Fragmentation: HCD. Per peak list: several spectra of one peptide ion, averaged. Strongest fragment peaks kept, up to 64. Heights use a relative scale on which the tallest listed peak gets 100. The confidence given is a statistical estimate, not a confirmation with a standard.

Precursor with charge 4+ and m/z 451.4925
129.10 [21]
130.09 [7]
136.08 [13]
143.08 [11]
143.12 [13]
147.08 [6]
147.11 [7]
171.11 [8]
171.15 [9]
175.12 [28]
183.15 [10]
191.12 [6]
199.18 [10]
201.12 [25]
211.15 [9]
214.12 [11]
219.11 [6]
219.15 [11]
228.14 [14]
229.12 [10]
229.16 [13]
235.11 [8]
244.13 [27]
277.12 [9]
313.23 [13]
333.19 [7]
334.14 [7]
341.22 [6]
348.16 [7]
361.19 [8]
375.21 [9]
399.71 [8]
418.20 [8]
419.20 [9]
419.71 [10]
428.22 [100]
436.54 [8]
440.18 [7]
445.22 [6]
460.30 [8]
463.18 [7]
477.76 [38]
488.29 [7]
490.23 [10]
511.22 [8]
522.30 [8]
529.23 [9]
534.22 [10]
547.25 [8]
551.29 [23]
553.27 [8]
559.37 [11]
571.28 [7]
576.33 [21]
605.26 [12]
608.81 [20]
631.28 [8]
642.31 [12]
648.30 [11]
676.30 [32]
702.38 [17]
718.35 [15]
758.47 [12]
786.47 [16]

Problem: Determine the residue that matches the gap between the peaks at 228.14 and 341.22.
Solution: Spacing 113.08 -> leucine or isoleucine (L/I), residue mass 113.08.

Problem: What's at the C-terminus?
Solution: Arginine (R).

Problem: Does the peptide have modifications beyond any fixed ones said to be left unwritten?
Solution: Modifications to report: none.

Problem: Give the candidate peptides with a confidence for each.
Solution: LGGIFVDFVGGAMAHRR
Confidence in the match: 0.99

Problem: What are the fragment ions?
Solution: 175.12: y1+, 399.71: y7++, 428.22: y8++, 477.76: y9++, 551.29: y10++, 608.81: y11++, 171.11: b2+, 228.14: b3+, 341.22: b4+, 488.29: b5+, 522.30: y4-NH3+, 419.71: y8-NH3++, 143.12: a2+, 313.23: a4+, 460.30: a5+, 214.12: internal-VGG, 361.19: internal-FVGG, 375.21: internal-GGIF, 419.20: internal-DFVG

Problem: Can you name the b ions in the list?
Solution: b2, b3, b4 and b5.